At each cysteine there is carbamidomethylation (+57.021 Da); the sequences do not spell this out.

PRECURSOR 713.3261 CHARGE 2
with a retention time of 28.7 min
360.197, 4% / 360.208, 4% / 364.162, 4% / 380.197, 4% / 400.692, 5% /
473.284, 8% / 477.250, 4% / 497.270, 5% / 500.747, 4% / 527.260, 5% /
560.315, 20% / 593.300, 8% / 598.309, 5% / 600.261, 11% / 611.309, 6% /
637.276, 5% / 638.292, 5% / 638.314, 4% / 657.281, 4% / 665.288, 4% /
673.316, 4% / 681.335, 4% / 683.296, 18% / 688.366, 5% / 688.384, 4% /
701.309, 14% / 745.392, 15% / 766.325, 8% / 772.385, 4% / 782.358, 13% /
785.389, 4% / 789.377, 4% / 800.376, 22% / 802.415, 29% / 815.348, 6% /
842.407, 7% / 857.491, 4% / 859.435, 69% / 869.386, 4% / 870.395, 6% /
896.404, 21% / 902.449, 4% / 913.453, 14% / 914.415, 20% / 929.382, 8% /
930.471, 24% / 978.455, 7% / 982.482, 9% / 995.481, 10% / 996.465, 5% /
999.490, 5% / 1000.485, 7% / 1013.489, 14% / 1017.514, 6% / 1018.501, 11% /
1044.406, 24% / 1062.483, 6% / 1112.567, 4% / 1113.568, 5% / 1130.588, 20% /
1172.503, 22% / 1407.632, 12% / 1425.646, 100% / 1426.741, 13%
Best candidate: GPVKDYECLCGK 90%
Modifications: only the fixed ones
Chemical formula: C60H96N16O20S2
Intensity explained: 26%
Precursor neutral mass: 1424.638 Da
Peptide ends: one end was not made by the enzyme
Assignments: parent 1425.646; y8 1044.406; y9 1172.503; y7 929.382; y6 766.325; b9 1062.483; y5 637.276; b5 497.270; b7 789.377; y3 364.162; y4 477.250

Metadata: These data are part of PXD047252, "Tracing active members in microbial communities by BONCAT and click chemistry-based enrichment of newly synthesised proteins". Species listed for the study: Saccharomyces cerevisiae and Escherichia coli str. K-12 substr. W3110. The sample: extract: newly synthesised protein eluate (amino acid-blocked streptavidin beads). Protease: trypsin. Instrument: Bruker Daltonics timsTOF series.